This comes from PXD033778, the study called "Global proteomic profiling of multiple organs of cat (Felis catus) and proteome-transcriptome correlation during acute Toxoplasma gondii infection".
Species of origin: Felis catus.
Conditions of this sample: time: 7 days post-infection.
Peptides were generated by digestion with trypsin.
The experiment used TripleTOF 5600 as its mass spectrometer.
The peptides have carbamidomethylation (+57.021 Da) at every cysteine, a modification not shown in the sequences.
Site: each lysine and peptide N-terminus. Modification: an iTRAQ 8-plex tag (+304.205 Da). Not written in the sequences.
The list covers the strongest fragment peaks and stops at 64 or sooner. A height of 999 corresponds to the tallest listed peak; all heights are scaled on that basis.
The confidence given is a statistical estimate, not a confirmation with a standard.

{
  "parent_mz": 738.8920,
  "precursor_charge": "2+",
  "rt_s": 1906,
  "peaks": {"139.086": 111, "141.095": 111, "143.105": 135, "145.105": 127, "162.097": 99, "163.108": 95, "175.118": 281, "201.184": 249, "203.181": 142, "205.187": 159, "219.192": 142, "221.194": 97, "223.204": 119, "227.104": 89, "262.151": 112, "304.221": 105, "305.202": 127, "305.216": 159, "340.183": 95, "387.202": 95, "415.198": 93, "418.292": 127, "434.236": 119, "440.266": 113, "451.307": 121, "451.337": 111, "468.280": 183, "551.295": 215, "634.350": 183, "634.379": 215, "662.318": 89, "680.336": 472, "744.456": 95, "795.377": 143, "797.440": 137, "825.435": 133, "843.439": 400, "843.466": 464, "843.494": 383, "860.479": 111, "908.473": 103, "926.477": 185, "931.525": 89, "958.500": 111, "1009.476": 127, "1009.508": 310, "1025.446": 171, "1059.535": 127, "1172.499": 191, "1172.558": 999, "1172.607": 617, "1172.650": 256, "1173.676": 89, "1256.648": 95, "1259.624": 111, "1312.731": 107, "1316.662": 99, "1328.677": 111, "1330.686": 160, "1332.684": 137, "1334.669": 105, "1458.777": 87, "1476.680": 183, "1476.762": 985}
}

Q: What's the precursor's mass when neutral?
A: Subtract 1.00728 from the m/z and multiply the result by 2: 1475.769 Da.

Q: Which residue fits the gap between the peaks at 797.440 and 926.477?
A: Subtraction gives 129.037, which matches the residue mass of glutamate (E) (129.043).

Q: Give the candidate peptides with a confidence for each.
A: YTLDEFGTAR
P(correct): 0.99

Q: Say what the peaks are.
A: {"prec": 1476.762, "y6": 680.336, "y9": 1009.508, "y1": 175.118, "y5": 551.295, "b5": 926.477, "b1": 468.280, "whole tag": 305.216, "y7": 795.377, "b4": 797.440, "b5-H2O": 908.473, "y4-NH3": 387.202, "y6-H2O": 662.318}

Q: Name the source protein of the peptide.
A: Conserved oligomeric Golgi complex subunit 6 (COG6, A0ABI7Y827), residues 264 to 273.